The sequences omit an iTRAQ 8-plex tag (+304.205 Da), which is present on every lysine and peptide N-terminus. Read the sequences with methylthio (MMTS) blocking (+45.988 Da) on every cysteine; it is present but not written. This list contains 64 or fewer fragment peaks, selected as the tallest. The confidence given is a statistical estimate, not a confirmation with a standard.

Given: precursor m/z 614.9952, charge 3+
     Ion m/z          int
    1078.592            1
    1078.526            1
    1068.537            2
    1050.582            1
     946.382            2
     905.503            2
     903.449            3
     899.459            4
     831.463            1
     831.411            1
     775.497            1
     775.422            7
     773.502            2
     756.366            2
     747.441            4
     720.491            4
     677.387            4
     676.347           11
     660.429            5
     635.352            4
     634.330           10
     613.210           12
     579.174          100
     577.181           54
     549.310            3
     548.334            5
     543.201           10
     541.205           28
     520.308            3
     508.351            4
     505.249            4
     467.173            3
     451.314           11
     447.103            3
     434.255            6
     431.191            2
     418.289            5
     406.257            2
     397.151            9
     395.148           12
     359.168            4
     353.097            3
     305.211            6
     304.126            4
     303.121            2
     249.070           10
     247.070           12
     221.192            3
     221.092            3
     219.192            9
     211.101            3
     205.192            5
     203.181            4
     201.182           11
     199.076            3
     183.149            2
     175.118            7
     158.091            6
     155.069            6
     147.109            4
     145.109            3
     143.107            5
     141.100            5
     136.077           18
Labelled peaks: 175.12 is y1; 634.33 is y6; 905.50 is y9; 1068.54 is y10; 434.26 is b1; 676.35 is b4; 775.42 is b5; 158.09 is y1-NH3; 1078.53 is b8-H2O; 406.26 is a1; 520.31 is a3; 136.08 is imm. Y; 305.21 is intact tag
Proposed sequence: EGGQVYGTLGGMLTR [0.90]
Mass error: +1.4 ppm
Bonds covered: 6 of 14
From protein: Proteasome subunit beta type-9 (PSMB9, P28065)
Residues: 127-141
Taxon: Homo sapiens
Precursor neutral mass: 1841.964 Da

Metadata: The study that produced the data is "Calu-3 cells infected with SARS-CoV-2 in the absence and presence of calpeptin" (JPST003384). Sample from Homo sapiens. Conditions of this sample: strain: Calu-3; material: cells. Protease for the digest: trypsin. Run on TripleTOF 5600.